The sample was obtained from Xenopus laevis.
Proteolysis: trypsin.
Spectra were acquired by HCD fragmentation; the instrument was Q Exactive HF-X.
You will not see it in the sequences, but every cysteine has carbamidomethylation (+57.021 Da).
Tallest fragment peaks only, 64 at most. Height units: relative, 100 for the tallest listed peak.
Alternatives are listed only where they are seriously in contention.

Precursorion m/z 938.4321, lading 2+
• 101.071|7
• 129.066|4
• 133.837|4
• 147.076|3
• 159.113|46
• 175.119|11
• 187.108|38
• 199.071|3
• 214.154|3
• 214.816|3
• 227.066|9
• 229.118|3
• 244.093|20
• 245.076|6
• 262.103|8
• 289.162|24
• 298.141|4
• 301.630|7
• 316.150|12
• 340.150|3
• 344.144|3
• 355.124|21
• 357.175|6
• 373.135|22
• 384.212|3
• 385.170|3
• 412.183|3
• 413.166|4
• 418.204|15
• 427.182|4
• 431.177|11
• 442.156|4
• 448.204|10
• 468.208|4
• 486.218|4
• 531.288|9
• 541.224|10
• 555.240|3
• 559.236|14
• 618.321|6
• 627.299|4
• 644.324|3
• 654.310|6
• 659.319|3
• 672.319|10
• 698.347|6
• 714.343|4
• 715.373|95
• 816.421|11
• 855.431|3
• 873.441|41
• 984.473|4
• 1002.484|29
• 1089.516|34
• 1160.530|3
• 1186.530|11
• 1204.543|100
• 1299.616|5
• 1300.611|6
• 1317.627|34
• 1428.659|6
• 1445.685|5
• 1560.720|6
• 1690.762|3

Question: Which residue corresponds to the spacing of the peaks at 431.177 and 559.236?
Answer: That is a gap of 128.059, so it matches glutamine (Q) (residue mass 128.059).

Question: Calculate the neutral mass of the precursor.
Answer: 1874.850 Da [(m/z − 1.00728) × 2].

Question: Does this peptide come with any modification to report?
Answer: Yep: deamidation on N7.

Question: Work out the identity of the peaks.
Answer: 175.12 is y1 +R | 289.16 is y2 +N | 418.20 is y3 +E | 531.29 is y4 +L | 618.32 is y5 +S | 715.37 is y6 +P | 816.42 is y7 +T | 873.44 is y8 +G | 1002.48 is y9 +E | 1089.52 is y10 +S | 1204.54 is y11 +N[Deamidated] | 1317.63 is y12 +L | 659.32 is y12²⁺ | 1445.69 is y13 +Q | 1560.72 is y14 +D | 187.11 is b2 +SV | 316.15 is b3 +E | 431.18 is b4 +D | 559.24 is b5 +Q | 672.32 is b6 +L | 698.35 is y6-NH3 | 855.43 is y8-H2O | 984.47 is y9-H2O | 1186.53 is y11-H2O | 1299.62 is y12-H2O | 1300.61 is y12-NH3 | 1428.66 is y13-NH3 | 714.34 is y13-H2O²⁺ | 298.14 is b3-H2O | 413.17 is b4-H2O | 541.22 is b5-H2O | 654.31 is b6-H2O | 159.11 is a2 | 644.32 is a6 | 227.07 is int(ED-H2O) | 229.12 is int(VE) | 244.09 is int(DQ) | 245.08 is int(ED) | 344.14 is int(VED) | 355.12 is int(EDQ-H2O) | 357.18 is int(DQL) | 373.14 is int(EDQ) | 385.17 is int(EGTP) | 486.22 is int(EDQL) | 101.07 is imm Q

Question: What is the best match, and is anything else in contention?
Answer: SVEDQLN[Deamidated]SEGTPSLENR, probability 0.99

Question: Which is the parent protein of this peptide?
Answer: Dentin matrix acidic phosphoprotein 1 (LOC108706126, A0A8J0UA39), residues 328 to 344 (shared; other genes: 2).

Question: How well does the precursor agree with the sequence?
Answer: The error is +0.1 ppm, given a calculated m/z of 938.4320.

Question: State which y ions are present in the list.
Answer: y1, y2, y3, y4, y5, y6, y7, y8, y9, y10, y11, y12, y13 and y14.

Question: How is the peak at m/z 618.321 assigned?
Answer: At m/z 618.321: y5, corresponding to the last 5 residues (SLENR), charge 1+.